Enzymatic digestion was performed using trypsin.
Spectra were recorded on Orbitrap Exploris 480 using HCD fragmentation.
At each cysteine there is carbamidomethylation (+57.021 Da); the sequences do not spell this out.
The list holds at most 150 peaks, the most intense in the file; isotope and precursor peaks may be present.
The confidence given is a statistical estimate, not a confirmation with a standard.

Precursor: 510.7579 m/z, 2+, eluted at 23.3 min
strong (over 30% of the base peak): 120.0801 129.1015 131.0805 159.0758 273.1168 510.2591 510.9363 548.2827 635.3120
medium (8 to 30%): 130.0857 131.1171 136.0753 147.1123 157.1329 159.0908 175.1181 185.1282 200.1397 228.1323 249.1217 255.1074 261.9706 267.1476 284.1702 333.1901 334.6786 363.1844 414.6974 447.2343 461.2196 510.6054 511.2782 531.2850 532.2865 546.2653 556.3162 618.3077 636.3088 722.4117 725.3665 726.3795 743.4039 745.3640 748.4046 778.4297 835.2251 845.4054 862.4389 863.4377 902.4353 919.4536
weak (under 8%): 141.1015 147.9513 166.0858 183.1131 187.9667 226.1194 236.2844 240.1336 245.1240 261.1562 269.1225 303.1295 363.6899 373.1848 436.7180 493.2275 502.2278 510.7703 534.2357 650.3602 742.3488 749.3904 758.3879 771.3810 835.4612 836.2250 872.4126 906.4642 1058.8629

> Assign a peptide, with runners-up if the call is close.
TGNLSTNWK, firm, 99%

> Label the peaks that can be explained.
mz,ion
147.1123,y1 +K
333.1901,y2 +W
447.2343,y3 +N
548.2827,y4 +T
635.3120,y5 +S
748.4046,y6 +L
862.4389,y7 +N
919.4536,y8 +G
159.0758,b2 +TG
273.1168,b3 +N
129.1015,y1-H2O
130.0857,y1-NH3
845.4054,y7-NH3
902.4353,y8-NH3
255.1074,b3-H2O
131.0805,a2
245.1240,a3
200.1397,internal NL-CO
228.1323,internal NL
303.1295,internal STN
159.0908,immonium W
863.4377,y7 13C

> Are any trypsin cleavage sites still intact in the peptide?
No missed sites.

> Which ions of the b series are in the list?
b2 and b3.